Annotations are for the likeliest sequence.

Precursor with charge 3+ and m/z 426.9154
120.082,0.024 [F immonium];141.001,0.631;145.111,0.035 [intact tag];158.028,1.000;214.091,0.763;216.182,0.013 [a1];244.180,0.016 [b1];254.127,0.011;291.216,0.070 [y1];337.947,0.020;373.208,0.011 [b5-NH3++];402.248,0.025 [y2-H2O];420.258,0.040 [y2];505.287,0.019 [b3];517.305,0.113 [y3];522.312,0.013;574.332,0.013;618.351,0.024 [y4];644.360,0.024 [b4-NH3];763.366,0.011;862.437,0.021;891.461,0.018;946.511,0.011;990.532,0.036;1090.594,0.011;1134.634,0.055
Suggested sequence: [+144.1021]-VFNRTPEK[+144.1021]
Certainty: 90%
Mass error: -7.2 ppm | Intensity explained: 14% | Bonds covered: 6 of 7 | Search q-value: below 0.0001 | Source protein: NAD(P)-dependent oxidoreductase (DN052_07925, A0A2W1KPB3) | Location: 28-35 | Taxon: Acidithiobacillus ferrooxidans | Order not fixed by the main ion series: F2-N3

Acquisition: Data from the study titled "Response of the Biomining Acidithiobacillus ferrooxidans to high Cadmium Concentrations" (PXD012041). The sample was sourced from Acidithiobacillus ferrooxidans ATCC 53993. Conditions of this sample: strain: ATCC 53993; material: cells; itraq mix: control (114), adapted to 100 mM CdSO4 (115), 60 min shock in 75 mM CdSO4 (116). Enzyme used for proteolysis: trypsin. Measured on TripleTOF 5600.